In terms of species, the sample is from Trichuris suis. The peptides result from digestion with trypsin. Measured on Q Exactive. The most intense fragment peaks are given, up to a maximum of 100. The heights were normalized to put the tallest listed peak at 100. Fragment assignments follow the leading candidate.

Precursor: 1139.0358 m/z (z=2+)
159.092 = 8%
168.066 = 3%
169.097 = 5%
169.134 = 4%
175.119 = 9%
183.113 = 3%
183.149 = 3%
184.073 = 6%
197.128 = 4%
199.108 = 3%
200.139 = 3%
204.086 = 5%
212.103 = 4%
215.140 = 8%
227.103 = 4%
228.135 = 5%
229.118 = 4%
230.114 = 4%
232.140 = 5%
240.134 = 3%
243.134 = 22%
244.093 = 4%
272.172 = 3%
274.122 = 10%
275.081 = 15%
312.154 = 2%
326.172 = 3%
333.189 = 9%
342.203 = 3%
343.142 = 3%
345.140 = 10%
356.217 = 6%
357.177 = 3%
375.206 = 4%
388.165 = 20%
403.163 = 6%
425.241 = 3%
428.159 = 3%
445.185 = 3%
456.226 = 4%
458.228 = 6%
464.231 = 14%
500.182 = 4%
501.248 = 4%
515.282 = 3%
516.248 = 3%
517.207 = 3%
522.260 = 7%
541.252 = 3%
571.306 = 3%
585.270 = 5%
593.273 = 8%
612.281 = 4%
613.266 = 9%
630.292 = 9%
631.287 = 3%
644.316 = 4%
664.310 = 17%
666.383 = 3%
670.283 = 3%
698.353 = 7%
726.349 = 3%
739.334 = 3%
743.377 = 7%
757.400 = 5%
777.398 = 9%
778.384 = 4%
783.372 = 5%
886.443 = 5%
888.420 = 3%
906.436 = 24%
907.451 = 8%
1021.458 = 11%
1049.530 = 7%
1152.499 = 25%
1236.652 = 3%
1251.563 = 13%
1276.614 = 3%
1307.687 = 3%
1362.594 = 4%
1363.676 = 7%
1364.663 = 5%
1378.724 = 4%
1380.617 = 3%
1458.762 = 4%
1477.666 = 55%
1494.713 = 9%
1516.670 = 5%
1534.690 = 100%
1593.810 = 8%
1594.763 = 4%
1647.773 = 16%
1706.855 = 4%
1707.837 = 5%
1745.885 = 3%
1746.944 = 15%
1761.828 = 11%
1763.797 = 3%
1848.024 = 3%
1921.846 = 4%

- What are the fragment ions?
  m/z 175.119: y1 +R
m/z 232.140: y2 +G
m/z 333.189: y3 +T
m/z 464.231: y4 +M
m/z 593.273: y5 +E
m/z 664.310: y6 +A
m/z 777.398: y7 +I
m/z 906.436: y8 +E
m/z 1021.458: y9 +D
m/z 1152.499: y10 +M
m/z 1251.563: y11 +V
m/z 1380.617: y12 +E
m/z 1477.666: y13 +P
m/z 739.334: y13++
m/z 1534.690: y14 +G
m/z 1647.773: y15 +L
m/z 1761.828: y16 +N
m/z 1921.846: y17 +C[Carbamidomethyl]
m/z 243.134: b2 +LE
m/z 356.217: b3 +I
m/z 516.248: b4 +C[Carbamidomethyl]
m/z 630.292: b5 +N
m/z 743.377: b6 +L
m/z 888.420: y8-H2O
m/z 1362.594: y12-H2O
m/z 1516.670: y14-H2O
m/z 612.281: b5-H2O
m/z 613.266: b5-NH3
m/z 726.349: b6-NH3
m/z 783.372: b7-NH3
m/z 215.140: a2
m/z 199.108: internal-PE-CO
m/z 200.139: internal-NL-CO
m/z 227.103: internal-PE
m/z 228.135: internal-NL
m/z 229.118: internal-EV
m/z 274.122: internal-IC[Carbamidomethyl]
m/z 275.081: internal-C[Carbamidomethyl]N
m/z 326.172: internal-PEV
m/z 388.165: internal-IC[Carbamidomethyl]N
m/z 403.163: internal-EIC[Carbamidomethyl]
m/z 445.185: internal-C[Carbamidomethyl]NLG
m/z 501.248: internal-IC[Carbamidomethyl]NL
m/z 517.207: internal-EIC[Carbamidomethyl]N

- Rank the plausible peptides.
  LEIC[Carbamidomethyl]NLGPEVMDEIAEMTGR
Certainty: almost certain, 99%

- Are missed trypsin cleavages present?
  It has none.

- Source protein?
  Calpain catalytic domain-containing protein (M514_10306, A0A085NIS3), residues 679 to 698 (other genes whose proteins hold it: 1).

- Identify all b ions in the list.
  b2, b3, b4, b5 and b6.